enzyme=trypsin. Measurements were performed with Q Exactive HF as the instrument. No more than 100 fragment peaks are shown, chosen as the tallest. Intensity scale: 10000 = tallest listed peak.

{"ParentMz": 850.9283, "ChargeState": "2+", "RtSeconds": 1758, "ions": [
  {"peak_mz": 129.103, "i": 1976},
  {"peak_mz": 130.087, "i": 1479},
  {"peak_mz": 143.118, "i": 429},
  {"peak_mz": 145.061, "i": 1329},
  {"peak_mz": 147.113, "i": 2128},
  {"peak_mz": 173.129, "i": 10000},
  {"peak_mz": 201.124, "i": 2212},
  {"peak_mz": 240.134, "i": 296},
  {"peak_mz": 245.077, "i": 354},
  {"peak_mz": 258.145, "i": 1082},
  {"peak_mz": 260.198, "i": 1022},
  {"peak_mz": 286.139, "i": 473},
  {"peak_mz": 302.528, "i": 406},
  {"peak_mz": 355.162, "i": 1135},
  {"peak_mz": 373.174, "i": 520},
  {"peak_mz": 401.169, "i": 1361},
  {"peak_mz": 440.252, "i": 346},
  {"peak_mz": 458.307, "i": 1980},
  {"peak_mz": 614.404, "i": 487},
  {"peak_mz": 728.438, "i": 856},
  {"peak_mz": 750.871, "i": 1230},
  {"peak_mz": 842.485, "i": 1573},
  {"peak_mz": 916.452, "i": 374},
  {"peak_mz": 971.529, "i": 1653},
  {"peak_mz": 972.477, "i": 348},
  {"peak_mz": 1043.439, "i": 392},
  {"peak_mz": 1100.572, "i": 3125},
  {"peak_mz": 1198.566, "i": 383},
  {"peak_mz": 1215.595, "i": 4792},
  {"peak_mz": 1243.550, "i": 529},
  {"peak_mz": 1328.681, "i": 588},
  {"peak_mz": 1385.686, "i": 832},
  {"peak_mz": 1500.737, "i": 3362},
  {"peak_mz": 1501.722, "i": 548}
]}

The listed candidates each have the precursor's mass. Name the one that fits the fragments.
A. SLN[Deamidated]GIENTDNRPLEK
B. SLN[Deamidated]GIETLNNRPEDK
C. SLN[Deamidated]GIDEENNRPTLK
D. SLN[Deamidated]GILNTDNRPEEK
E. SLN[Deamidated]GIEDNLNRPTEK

Option C. Per candidate, the matched b and y ions number 8 for A, 8 for B, 14 for C, 8 for D and 9 for E.

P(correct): 0.98
Ions assigned: [(129.103, "y1-H2O"), (130.087, "y1-NH3"), (147.113, "y1"), (173.129, "a2"), (201.124, "b2"), (245.077, "internal DE"), (260.198, "y2"), (286.139, "internal LN[Deamidated]G"), (355.162, "b4-H2O"), (373.174, "b4"), (401.169, "internal N[Deamidated]GID"), (614.404, "y5"), (728.438, "y6"), (750.871, "y13²⁺"), (842.485, "y7"), (971.529, "y8"), (1100.572, "y9"), (1198.566, "y10-NH3"), (1215.595, "y10"), (1243.550, "b11"), (1328.681, "y11"), (1500.737, "y13")]